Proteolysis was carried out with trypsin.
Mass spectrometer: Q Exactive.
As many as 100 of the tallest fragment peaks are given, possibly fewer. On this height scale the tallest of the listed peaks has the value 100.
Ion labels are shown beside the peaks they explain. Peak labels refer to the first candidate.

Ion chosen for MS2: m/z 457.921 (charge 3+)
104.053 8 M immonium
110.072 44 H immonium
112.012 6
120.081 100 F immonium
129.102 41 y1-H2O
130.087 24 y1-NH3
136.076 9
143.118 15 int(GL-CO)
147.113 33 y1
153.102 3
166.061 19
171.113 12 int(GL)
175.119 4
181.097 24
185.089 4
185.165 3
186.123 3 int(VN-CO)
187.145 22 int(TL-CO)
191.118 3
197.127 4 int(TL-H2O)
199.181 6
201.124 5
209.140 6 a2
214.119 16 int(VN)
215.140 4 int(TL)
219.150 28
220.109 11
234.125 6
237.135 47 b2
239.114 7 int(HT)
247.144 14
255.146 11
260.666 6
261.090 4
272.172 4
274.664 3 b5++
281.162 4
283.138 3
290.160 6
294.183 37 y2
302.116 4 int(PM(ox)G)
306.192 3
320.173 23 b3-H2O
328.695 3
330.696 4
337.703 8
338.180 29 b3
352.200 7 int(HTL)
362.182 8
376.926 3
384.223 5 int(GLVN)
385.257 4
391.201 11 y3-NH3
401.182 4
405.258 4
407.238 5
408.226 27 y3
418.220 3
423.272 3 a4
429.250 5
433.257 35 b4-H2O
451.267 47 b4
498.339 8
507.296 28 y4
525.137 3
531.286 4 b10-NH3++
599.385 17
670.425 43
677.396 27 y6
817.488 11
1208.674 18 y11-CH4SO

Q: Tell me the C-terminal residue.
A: Lysine [K].

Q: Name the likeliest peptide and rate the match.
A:
1. VHTLPM(ox)GLVNFK (prob. 99%)
Probably co-isolated: VFATIIPR, charge 2, m/z 458.79; its peaks: 175.119 y1 | 247.144 b2 | 272.172 y2 | 385.257 y3 | 498.339 y4 | 599.385 y5 | 670.425 y6 | 817.488 y7